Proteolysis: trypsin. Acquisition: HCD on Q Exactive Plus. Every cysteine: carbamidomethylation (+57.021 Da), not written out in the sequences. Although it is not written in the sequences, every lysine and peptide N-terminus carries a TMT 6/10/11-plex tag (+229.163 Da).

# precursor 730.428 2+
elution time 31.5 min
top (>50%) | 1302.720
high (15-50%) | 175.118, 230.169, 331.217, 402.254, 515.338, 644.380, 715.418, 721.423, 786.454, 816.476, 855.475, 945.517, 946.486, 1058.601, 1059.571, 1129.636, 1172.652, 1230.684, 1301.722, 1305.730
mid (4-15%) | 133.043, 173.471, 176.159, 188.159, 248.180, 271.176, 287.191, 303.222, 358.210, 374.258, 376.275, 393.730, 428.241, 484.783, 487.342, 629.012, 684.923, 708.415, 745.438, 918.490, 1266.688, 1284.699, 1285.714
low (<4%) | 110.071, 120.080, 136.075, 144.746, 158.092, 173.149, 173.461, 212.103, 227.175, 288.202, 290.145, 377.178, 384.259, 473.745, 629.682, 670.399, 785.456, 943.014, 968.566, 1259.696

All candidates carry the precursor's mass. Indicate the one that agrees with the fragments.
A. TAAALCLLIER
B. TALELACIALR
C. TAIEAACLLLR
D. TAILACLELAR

C, peptide TAIEAACLLLR.

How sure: 99%
What each peak is:
imm(C(cam)): 133.04
y1-NH3: 158.09
y1: 175.12
int. LL: 227.18
intact tag: 230.17
y2-NH3: 271.18
y2: 288.20
a1: 303.22
b1: 331.22
a2: 374.26
y3-NH3: 384.26
b2: 402.25
a3: 487.34
b3: 515.34
b4: 644.38
b5: 715.42
p-H2O^2: 721.42
y6: 745.44
b6: 786.45
y7: 816.48
a7: 918.49
y8: 945.52
b7: 946.49
y9: 1058.60
b8: 1059.57
y10: 1129.64
b9: 1172.65